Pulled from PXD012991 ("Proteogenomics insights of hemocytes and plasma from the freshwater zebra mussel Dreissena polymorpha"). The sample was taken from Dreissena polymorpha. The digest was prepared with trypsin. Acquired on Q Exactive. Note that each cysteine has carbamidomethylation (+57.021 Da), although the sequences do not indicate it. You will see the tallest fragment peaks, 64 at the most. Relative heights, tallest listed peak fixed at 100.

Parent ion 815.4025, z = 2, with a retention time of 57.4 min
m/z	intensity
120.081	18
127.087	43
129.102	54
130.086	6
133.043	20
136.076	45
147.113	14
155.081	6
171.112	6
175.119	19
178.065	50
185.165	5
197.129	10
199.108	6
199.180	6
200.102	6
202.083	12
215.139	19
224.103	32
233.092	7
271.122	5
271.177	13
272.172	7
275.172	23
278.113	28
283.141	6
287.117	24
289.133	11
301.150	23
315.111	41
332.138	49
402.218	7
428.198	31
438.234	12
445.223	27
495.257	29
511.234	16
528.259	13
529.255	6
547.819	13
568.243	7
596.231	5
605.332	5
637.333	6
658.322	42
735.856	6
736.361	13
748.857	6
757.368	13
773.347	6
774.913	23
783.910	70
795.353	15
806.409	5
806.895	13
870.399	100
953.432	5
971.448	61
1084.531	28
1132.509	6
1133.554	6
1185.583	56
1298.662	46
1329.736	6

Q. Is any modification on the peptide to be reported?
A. Yes. Modification(s): carbamylation on K2.

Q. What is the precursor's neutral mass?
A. In daltons, 1628.790, from (m/z − 1.00728) × 2.

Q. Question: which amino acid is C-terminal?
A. Lysine (K)

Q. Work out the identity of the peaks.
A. 147.113 -> y1; 275.172 -> y3; 438.234 -> y4; 495.257 -> y5; 658.322 -> y6; 773.347 -> y7; 870.399 -> y8; 971.448 -> y9; 1084.531 -> y10; 1185.583 -> y11; 1298.662 -> y12; 332.138 -> b2; 445.223 -> b3; 129.102 -> y1-H2O; 130.086 -> y1-NH3; 953.432 -> y9-H2O; 315.111 -> b2-NH3; 428.198 -> b3-NH3; 528.259 -> b4-H2O; 133.043 -> a1; 806.895 -> precursor-NH3^2+; 171.112 -> internal-TP-CO; 197.129 -> internal-LT-H2O; 199.108 -> internal-TP; 215.139 -> internal-LT; 278.113 -> internal-GYG; 596.231 -> internal-PDYGY; 136.076 -> imm. Y

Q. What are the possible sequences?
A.
  CK[+43.0058]LTITPDYGYGAK [0.90]

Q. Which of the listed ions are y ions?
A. y1, y3, y4, y5, y6, y7, y8, y9, y10, y11 and y12.

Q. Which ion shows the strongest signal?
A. The peak at m/z 870.399 comes from y8, that is, the last 8 residues (PDYGYGAK), charge 1+.

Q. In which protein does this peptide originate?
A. peptidylprolyl isomerase (DPMN_176995, A0A9D4EAW6), residues 73 to 86 (shared; other genes: 1).